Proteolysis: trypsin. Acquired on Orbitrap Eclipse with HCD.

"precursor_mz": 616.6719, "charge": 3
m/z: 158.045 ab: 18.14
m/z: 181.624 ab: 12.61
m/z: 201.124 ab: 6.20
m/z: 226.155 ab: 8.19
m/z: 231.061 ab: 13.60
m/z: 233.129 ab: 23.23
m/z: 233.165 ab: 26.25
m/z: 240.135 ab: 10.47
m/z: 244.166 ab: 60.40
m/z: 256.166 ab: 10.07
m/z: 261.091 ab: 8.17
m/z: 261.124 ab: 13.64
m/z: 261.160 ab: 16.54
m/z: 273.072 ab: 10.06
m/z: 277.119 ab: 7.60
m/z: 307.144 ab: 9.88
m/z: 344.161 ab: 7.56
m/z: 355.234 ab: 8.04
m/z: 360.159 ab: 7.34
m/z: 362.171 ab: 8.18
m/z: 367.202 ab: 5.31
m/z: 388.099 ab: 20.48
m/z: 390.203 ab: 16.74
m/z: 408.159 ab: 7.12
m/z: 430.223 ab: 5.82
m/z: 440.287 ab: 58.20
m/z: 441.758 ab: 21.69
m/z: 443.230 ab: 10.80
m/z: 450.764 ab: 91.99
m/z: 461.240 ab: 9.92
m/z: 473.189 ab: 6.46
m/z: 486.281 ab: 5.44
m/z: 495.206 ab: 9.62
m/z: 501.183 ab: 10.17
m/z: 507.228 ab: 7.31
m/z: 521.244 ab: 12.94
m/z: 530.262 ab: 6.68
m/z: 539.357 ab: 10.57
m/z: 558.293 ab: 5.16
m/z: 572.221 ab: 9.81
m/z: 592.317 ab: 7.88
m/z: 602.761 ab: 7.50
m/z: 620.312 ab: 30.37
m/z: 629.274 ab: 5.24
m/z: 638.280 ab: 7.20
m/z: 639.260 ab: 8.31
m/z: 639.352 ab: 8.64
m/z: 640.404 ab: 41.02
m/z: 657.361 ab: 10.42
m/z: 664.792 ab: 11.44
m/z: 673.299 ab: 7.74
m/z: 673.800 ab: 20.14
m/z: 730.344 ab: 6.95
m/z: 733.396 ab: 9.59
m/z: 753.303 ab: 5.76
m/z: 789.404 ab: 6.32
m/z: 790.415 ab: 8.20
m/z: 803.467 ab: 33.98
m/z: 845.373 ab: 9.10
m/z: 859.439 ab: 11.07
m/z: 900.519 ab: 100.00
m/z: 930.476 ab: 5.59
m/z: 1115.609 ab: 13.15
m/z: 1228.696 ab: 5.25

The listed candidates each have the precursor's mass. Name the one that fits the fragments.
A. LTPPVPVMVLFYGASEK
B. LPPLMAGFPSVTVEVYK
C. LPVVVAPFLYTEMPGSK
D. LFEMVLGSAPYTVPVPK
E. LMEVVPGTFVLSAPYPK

D - LFEMVLGSAPYTVPVPK.

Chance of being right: 99%
Assignments: 244.166 = y2, 440.287 = y4, 539.357 = y5, 640.404 = y6, 803.467 = y7, 900.519 = y8, 450.764 = y8 2+, 486.281 = y9 2+, 1115.609 = y11, 1228.696 = y12, 261.160 = b2, 390.203 = b3, 521.244 = b4, 620.312 = b5, 733.396 = b6, 790.415 = b7, 226.155 = y2-H2O, 441.758 = y8-H2O 2+, 859.439 = b8-H2O, 930.476 = b9-H2O, 233.165 = a2, 592.317 = a5, 201.124 = internal TV, 233.129 = internal PY-CO, 261.091 = internal EM, 261.124 = internal PY, 277.119 = internal FE, 344.161 = internal PYT-H2O, 360.159 = internal EMV, 362.171 = internal PYT, 408.159 = internal FEM, 461.240 = internal PYTV, 507.228 = internal FEMV, 558.293 = internal PYTVP, 657.361 = internal PYTVPV